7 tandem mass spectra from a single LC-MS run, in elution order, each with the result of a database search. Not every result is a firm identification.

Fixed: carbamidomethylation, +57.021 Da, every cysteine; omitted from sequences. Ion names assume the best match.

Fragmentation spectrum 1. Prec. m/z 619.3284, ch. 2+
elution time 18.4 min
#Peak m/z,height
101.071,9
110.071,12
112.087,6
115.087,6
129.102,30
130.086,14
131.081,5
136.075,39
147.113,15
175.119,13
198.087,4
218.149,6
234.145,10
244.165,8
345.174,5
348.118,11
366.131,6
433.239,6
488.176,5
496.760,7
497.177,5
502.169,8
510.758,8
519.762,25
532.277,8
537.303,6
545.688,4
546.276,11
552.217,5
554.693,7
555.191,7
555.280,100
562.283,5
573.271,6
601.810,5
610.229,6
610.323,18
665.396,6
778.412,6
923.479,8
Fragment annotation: nothing assigned
Candidate: none found

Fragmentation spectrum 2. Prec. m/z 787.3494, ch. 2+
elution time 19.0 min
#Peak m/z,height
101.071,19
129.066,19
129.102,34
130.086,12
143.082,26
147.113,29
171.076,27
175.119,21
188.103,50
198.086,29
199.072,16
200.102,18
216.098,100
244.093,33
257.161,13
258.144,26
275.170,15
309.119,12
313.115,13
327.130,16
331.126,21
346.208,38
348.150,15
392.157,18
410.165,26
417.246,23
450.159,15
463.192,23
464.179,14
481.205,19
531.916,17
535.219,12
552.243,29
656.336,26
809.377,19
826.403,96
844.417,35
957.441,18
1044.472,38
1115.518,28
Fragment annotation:
y1 147.113
y2 275.170
y3 346.208
y4 417.246
y8 826.403
y9 957.441
y10 1044.472
y11 1115.518
b2 216.098
b3 331.126
y1-H2O 129.102
y1-NH3 130.086
y2-H2O 257.161
y2-NH3 258.144
y8-NH3 809.377
b2-H2O 198.086
b2-NH3 199.072
b3-H2O 313.115
a2 188.103
AA internal 143.082
QA internal 200.102
DQ internal 244.093
PD(-18.01)N internal 309.119
PD(-18.01)NT internal 410.165
PD(-18.01)NTA internal 481.205
PD(-18.01)NTAA internal 552.243
immonium Q 101.071
Candidate: NTDQASMPD(-18.01)NTAAQK, more likely than not; alternatively NTDQASMPDNT(-18.01)AAQK, less likely
The peaks do not settle the modification site.

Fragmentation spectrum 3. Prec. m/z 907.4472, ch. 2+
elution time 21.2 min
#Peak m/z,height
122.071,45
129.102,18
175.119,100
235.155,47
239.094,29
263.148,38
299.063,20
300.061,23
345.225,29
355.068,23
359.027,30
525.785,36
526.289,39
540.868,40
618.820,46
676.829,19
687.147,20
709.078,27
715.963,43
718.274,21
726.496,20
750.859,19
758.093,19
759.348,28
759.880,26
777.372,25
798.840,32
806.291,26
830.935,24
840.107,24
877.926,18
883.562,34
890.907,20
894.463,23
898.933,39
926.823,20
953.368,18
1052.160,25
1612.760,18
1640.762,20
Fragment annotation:
y1 175.119
y3 345.225
y7 894.463
y8++ 525.785
y10++ 618.820
p-NH3++ 898.933
y8++ isotope 526.289
Candidate: HITD(-18.01)EADRKYEEVAR, less likely; alternatively HIT(-18.01)DEADRKYEEVAR, less likely; alternatively HITDEAD(-18.01)RKYEEVAR, less likely
The peaks do not settle the modification site.

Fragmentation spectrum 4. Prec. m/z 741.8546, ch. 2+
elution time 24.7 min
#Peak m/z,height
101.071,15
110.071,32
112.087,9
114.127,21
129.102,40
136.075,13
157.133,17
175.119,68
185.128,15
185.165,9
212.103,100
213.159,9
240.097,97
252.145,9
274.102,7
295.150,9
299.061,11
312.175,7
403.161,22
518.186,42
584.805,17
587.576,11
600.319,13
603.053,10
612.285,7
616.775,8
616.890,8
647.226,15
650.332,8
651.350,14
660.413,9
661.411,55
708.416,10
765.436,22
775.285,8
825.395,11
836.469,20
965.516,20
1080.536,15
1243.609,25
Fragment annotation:
y1 175.119
y2 312.175
y6 708.416
y7 765.436
y8 836.469
y9 965.516
y10 1080.536
y11 1243.609
b2 240.097
b3 403.161
b4 518.186
b5 647.226
b7 775.285
y2-NH3 295.150
a1 101.071
a2 212.103
IV-CO internal 185.165
IV internal 213.159
immonium H 110.071
immonium R-NH3 112.087
immonium Y 136.075
Candidate: QE(-18.01)YDEAGPSIVHR, highly likely
Elemental formula: C64H95N19O22; Intensity explained: 66%

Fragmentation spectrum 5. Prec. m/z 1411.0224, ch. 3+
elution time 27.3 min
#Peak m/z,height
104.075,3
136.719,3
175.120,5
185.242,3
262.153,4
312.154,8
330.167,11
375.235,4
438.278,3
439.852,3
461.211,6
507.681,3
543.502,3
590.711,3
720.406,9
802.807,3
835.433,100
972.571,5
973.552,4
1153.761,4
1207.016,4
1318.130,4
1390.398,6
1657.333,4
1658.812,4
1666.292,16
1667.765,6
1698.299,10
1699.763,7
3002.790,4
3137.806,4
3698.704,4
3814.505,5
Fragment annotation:
y1 175.120
y2 262.153
y3 375.235
y6 720.406
y7 835.433
DTL-H2O internal 312.154
DTL internal 330.167
Candidate: VESKYGPPCPPCPAPEFEGGPSVFLFPPKPKDTLMISR as its M+2 isotope, about even

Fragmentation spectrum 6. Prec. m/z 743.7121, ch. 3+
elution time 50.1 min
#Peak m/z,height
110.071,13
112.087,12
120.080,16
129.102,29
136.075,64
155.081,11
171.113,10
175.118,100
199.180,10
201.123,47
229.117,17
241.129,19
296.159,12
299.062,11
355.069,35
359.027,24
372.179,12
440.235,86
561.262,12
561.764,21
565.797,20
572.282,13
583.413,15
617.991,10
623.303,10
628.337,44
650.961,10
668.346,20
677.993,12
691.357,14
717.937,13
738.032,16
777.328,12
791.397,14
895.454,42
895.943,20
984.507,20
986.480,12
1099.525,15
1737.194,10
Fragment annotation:
y1 175.118
y3 440.235
y5 668.346
y9++ 565.797
y16++ 986.480
b8 984.507
b9 1099.525
b15++ 895.454
b2-NH3 241.129
p-NH3+++ 738.032
LD-CO internal 201.123
LD internal 229.117
immonium H 110.071
immonium R-NH3 112.087
Candidate: TRLQQELDDLLVDLDHQR + a sodium ion in place of a proton (+21.982 Da) (site open), about even

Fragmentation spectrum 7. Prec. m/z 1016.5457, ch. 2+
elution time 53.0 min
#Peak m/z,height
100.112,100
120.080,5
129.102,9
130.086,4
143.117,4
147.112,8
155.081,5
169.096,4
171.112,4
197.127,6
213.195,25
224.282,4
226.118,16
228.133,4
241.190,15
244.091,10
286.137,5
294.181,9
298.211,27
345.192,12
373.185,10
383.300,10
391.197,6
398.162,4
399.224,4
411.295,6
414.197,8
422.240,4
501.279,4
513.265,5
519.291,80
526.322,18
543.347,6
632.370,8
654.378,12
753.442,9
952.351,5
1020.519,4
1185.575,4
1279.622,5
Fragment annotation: nothing assigned
Candidate: no confident match

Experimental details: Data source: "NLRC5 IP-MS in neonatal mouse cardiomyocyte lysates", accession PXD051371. In terms of species, the sample is from Mus musculus. Protein digestion was performed with trypsin. How were the spectra acquired? On Q Exactive HF, using HCD.